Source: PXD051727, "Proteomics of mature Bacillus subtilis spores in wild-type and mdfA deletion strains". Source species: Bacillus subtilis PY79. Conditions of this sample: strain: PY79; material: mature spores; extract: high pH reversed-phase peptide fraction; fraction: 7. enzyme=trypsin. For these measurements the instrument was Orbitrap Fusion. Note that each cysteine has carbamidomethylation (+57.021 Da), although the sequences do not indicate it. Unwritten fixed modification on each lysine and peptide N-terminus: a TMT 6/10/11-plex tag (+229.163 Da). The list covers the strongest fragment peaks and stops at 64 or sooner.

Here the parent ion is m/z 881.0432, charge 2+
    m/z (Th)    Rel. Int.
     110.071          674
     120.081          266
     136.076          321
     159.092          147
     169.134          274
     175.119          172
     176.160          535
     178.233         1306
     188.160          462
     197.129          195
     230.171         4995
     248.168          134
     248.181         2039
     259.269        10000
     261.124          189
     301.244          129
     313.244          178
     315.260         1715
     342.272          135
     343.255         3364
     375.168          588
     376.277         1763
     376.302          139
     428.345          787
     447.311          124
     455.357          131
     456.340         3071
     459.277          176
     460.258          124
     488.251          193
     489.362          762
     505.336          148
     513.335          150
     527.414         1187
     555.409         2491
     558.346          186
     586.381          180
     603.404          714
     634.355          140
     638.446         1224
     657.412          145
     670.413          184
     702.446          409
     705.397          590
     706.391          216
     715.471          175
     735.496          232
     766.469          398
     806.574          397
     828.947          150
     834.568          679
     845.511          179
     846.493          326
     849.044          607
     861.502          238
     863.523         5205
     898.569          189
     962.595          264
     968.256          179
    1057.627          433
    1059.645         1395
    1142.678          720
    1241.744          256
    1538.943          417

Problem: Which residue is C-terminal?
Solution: Lysine, written K.

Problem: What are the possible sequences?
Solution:
#1 IIVM[Oxidation]PVPYNLK, 0.99

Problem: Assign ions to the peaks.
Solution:
136.076,imm Y
169.134,internal PV-CO
197.129,internal PV
230.171,tag ion
261.124,internal PY
315.260,a1
343.255,b1
375.168,internal PYN
376.277,y1
428.345,a2
456.340,b2
488.251,internal PYNL
489.362,y2
527.414,a3
555.409,b3
586.381,y3-NH3
603.404,y3
638.446,b4-CH4SO
702.446,b4
735.496,b5-CH4SO
766.469,y4
834.568,b6-CH4SO
846.493,y5-NH3
849.044,prec-CH4SO^2
863.523,y5
898.569,b6
962.595,y6
1059.645,y7
1142.678,y8-CH4SO
1241.744,y9-CH4SO

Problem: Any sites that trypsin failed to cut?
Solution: There are none.